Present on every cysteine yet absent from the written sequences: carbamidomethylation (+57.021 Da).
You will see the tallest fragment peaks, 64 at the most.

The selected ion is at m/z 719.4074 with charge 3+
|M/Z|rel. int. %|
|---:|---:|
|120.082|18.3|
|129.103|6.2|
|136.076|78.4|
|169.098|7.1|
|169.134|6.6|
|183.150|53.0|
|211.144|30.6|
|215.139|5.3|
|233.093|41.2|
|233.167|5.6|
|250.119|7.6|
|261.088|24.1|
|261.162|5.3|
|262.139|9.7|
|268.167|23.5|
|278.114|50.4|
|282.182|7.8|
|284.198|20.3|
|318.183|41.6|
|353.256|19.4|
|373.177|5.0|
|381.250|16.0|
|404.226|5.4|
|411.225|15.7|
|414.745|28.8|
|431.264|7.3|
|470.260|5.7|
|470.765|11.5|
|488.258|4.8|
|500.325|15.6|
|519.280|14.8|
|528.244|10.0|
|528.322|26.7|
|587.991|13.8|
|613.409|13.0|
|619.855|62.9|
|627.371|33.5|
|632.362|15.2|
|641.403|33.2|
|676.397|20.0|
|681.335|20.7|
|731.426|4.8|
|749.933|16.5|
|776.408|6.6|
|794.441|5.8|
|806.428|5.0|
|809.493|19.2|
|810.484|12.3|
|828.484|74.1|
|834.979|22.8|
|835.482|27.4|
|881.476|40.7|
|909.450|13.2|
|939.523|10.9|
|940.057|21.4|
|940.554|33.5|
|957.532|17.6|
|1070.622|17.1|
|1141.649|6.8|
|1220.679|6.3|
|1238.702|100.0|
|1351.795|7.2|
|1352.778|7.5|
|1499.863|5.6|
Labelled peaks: 120.082 -> Imm-F | 129.103 -> y1-H2O | 136.076 -> Imm-Y | 169.098 -> int(PA) | 183.150 -> int(PI-CO) | 211.144 -> int(PI) | 233.167 -> int(IF-CO) | 250.119 -> a2 | 261.088 -> b2-NH3 | 261.162 -> int(IF) | 262.139 -> y2 | 268.167 -> int(PIG) | 278.114 -> b2 | 282.182 -> int(LPA) | 284.198 -> int(IGI) | 318.183 -> int(GIF) | 373.177 -> y3-H2O | 381.250 -> int(PIGI) | 411.225 -> int(PALE) | 414.745 -> y7++ | 431.264 -> int(IGIF) | 470.260 -> y8-H2O++ | 488.258 -> b4 | 519.280 -> y4 | 528.244 -> b5-NH3 | 528.322 -> int(PIGIF) | 619.855 -> y11++ | 632.362 -> y5 | 641.403 -> int(PIGIFL) | 676.397 -> y12++ | 731.426 -> y6 | 749.933 -> y13++ | 810.484 -> y7-H2O | 828.484 -> y7 | 834.979 -> y15++ | 835.482 -> y15++ isotope | 939.523 -> y8-H2O | 940.057 -> y17++ | 940.554 -> y17++ isotope | 957.532 -> y8 | 1070.622 -> y9 | 1141.649 -> y10 | 1220.679 -> y11-H2O | 1238.702 -> y11 | 1351.795 -> y12
Possible peptides:
1. YNPIGIFLPALEPVIKEDK (99%)
Modified residues: none
Molecular formula: C103H162N22O28
Monoisotopic mass: 2155.1929 Da
Precursor error: +3.5 ppm
Explained intensity: 78%
Cleavages seen: 13 of 18
Protein match: Serine protease 48 (PRSS48, Q7RTY5)
Position in protein: 185-203
Species: Homo sapiens
Observed mass: 2155.200 Da
Stretches of unproven order: Y1-N2, P3-I4, G5-I6, K16-E17, D18-K19

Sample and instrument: Origin (species): Homo sapiens. Ions fragmented via HCD.